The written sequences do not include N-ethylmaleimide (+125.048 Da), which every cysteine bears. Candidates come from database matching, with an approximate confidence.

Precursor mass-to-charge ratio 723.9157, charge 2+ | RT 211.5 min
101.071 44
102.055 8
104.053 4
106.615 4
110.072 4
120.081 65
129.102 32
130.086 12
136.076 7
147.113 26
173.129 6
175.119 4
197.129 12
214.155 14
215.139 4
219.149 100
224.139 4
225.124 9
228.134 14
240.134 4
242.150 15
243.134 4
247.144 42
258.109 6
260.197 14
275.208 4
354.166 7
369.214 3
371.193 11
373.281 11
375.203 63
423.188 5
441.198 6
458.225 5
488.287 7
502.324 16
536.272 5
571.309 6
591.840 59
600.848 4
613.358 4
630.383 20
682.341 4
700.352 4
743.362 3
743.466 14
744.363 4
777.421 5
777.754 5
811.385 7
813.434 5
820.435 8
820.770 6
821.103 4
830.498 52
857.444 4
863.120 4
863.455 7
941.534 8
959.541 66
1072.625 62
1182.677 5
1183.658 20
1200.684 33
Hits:
1. FVQLESLQELLK [99%]
Mods: none; Protein: Golgi-specific brefeldin A-resistance guanine nucleotide exchange factor 1 (garz, A1Z8W8); Position in protein: 1075-1086; Taxon: Drosophila melanogaster; Observed mass: 1445.817 Da
Assignments: 147.11 y1, 260.20 y2, 373.28 y3, 502.32 y4, 630.38 y5, 743.47 y6, 830.50 y7, 959.54 y8, 1072.63 y9, 1200.68 y10, 600.85 y10++, 247.14 b2, 375.20 b3, 488.29 b4, 129.10 y1-H2O, 130.09 y1-NH3, 613.36 y5-NH3, 941.53 y8-H2O, 1182.68 y10-H2O, 1183.66 y10-NH3, 591.84 y10-H2O++, 219.15 a2, 214.16 int. QL-CO, 215.14 int. LE-CO, 225.12 int. LE-H2O, 228.13 int. VQ, 242.15 int. QL, 243.13 int. LE, 258.11 int. QE, 371.19 int. QLE, 458.23 int. QLES, 101.07 Imm-Q, 102.06 Imm-E, 120.08 Imm-F

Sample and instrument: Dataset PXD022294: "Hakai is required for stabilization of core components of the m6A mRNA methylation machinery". Species of origin: Drosophila melanogaster. The sample: strain: S2R+; material: cells; genotype: control knockdown (lacZ dsRNA). The protein sample was treated with trypsin for digestion. Which instrument and fragmentation? Q Exactive Plus and HCD.